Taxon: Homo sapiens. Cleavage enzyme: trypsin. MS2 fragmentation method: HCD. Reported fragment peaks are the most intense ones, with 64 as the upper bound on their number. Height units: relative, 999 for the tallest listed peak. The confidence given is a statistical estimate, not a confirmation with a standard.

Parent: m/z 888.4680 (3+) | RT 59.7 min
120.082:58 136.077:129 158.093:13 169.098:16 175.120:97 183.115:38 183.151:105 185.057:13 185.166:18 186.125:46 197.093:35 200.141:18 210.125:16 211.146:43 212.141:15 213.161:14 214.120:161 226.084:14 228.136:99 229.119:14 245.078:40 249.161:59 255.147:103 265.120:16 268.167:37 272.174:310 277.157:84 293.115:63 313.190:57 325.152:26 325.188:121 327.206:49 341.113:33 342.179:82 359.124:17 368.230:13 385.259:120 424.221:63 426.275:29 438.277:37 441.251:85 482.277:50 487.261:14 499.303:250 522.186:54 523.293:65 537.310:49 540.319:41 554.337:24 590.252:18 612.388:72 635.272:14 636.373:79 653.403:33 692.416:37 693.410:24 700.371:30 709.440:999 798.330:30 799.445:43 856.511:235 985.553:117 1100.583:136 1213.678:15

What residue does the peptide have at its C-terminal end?
R, arginine.

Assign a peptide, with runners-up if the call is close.
VNVQVIYLYENDLDEFPINLPR
Confidence: almost certain

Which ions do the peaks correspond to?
[(709.44, "y6"), (272.17, "y2"), (499.30, "y4"), (856.51, "y7"), (214.12, "b2"), (1100.58, "y9"), (136.08, "imm(Y)"), (325.19, "int(PIN)"), (385.26, "y3"), (985.55, "y8"), (183.15, "int(PI-CO)"), (255.15, "y2-NH3"), (228.14, "int(VQ)"), (175.12, "y1"), (441.25, "b4"), (277.16, "int(IY)"), (342.18, "int(NVQ)"), (636.37, "b6-NH3"), (612.39, "y5"), (523.29, "b5-NH3"), (293.12, "int(YE)"), (424.22, "b4-NH3"), (249.16, "int(IY-CO)"), (120.08, "imm(F)"), (313.19, "b3"), (522.19, "int(YEND)"), (482.28, "y4-NH3"), (327.21, "int(VQV)"), (186.13, "a2"), (211.15, "int(PI)"), (799.45, "b7-NH3"), (540.32, "b5"), (245.08, "int(DE)"), (438.28, "int(PINL)"), (692.42, "y6-NH3"), (197.09, "b2-NH3"), (341.11, "int(END-H2O)"), (653.40, "b6"), (200.14, "int(VQ-CO)"), (185.17, "int(VI-CO)"), (359.12, "int(END)"), (265.12, "int(YE-CO)"), (1213.68, "y10"), (487.26, "int(EFPI)"), (229.12, "int(DL)"), (213.16, "int(VI)"), (158.09, "y1-NH3"), (368.23, "y3-NH3")]

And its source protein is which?
Leucine-rich repeat transmembrane protein FLRT1 (FLRT1, Q9NZU1), residues 106 to 127.